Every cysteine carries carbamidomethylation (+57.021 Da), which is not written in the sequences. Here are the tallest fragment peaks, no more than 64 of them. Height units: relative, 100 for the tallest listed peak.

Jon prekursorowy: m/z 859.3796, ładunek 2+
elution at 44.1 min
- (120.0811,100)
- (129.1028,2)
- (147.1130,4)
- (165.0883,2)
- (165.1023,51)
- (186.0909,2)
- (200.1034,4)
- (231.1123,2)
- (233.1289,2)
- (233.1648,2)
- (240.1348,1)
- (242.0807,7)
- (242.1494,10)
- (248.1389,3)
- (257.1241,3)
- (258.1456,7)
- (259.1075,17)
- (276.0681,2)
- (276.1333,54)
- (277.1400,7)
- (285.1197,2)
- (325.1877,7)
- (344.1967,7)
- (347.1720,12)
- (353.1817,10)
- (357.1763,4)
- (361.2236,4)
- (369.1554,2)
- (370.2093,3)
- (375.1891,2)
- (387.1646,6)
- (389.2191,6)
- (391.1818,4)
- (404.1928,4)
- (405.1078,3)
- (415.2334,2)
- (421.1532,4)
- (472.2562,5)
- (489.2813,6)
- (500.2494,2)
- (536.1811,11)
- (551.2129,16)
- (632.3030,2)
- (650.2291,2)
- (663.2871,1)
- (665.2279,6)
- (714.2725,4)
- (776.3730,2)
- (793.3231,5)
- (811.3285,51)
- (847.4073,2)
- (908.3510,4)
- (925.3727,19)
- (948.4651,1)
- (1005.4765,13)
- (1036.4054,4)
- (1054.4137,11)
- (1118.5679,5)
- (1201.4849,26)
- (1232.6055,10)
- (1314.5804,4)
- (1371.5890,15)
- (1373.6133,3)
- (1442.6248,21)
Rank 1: FQAGLFENPYCDEK - 0.99
Modifications: only the fixed ones
Elemental formula: C77H108N18O25S
Theoretical neutral mass: 1716.7454 Da
Precursor mass error: -0.4 ppm
Share of listed intensity explained: 69%
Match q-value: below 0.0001
Protein match: beta-glucosidase (CCNA_03149, A0A0H3CBJ4)
Taxon: Caulobacter vibrioides
Neutral mass: 1716.745 Da
Stretches of unproven order: F1-Q2, D12-E13
Fragment annotation: imm. F 120.0811; y1-H2O+ 129.1028; y1+ 147.1130; internal QA 200.1034; internal AGL 242.1494; a2+ 248.1389; internal QAG 257.1241; y2-H2O+ 258.1456; b2-NH3+ 259.1075; b2+ 276.1333; b3+ 347.1720; internal QAGL 370.2093; b4-NH3+ 387.1646; internal AGLF 389.2191; y3+ 391.1818; b4+ 404.1928; internal CDE 405.1078; internal PYC 421.1532; b5-NH3+ 500.2494; internal PYCD 536.1811; y4+ 551.2129; internal PYCDE 665.2279; y5+ 714.2725; y6-H2O+ 793.3231; y6+ 811.3285; y7-NH3+ 908.3510; y7+ 925.3727; y8-H2O+ 1036.4054; y8+ 1054.4137; y9+ 1201.4849; y11+ 1371.5890

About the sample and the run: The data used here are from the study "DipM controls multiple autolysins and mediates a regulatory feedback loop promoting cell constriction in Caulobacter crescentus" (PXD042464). This sample is of Caulobacter vibrioides origin. Conditions of this sample: strain: NA1000 derivative; material: cells; extract: anti-FLAG co-immunoprecipitation after formaldehyde crosslinking. Proteins were subjected to digestion with trypsin. MS instrument: Q Exactive Plus | fragmentation: HCD.